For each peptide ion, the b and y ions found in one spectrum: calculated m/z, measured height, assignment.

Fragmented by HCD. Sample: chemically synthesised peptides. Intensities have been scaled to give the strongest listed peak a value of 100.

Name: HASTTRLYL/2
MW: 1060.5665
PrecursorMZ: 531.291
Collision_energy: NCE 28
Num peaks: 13
132.10 3 y1
209.10 76 b2
295.17 3 y2
296.14 4 b3
327.67 4 b6^2+
384.21 4 b7^2+
465.74 20 b8^2+
564.35 1 y4
665.40 3 y5
766.45 11 y6
853.48 100 y7
924.51 67 y8
930.48 2 b8

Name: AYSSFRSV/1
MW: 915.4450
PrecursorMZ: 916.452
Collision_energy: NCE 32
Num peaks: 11
205.12 9 y2
235.11 84 b2
322.14 35 b3
361.22 20 y3
409.17 7 b4
508.29 18 y4
556.24 8 b5
595.32 26 y5
682.35 20 y6
712.34 100 b6
799.37 41 b7

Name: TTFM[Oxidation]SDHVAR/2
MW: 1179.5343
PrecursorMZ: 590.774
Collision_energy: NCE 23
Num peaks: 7
203.10 8 b2
246.16 8 y2
489.73 100 y8^2+
540.25 17 y9^2+
684.34 17 y6
831.38 17 y7
978.45 25 y8

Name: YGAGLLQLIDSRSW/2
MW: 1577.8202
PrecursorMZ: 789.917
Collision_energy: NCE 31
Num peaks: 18
221.09 24 b2
292.13 10 y2
349.15 22 b4
448.23 6 y3
462.23 25 b5
502.76 3 y8^2+
535.26 42 y4
575.32 17 b6
650.29 55 y5
703.38 10 b7
763.37 66 y6
816.46 7 b8
876.46 76 y7
1004.52 100 y8
1117.60 96 y9
1230.68 11 y10
1287.71 18 y11
1358.74 4 y12